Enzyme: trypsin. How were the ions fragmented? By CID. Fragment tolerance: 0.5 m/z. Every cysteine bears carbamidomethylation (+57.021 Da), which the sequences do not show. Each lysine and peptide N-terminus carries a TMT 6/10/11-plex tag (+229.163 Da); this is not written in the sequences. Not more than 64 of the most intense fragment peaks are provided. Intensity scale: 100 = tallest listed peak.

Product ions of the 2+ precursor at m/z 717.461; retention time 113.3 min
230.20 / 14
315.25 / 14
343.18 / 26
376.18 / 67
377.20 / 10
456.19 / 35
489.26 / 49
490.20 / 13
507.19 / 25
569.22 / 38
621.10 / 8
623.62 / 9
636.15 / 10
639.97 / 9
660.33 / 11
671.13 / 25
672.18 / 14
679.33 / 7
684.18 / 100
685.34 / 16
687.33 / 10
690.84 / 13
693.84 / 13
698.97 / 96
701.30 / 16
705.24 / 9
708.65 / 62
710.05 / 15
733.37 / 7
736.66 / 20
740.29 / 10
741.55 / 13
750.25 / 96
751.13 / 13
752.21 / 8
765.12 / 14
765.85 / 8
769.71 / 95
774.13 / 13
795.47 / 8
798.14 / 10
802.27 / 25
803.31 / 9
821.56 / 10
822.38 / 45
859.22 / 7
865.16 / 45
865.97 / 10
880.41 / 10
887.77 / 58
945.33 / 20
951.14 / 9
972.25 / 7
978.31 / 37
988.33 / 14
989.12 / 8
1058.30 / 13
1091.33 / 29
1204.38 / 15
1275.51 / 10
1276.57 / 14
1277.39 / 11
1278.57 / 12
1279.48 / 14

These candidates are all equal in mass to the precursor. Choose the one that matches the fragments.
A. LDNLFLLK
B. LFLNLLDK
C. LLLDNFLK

C
Matched b and y fragment ions: 7 for A, 5 for B and 14 for C.

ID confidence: secure
Interpreted peaks: 684.18: b4, 750.25: y4, 376.18: y1, 708.65: p-H2O++, 489.26: y2, 865.16: y5, 569.22: b3, 978.31: y6, 456.19: b2, 1091.33: y7, 343.18: b1, 945.33: b6, 685.34: b4 13C, 315.25: a1, 1058.30: b7, 490.20: y2 13C, 751.13: y4 13C, 636.15: y3, 865.97: y5 13C, 377.20: y1 13C, 798.14: b5, 733.37: y4-NH3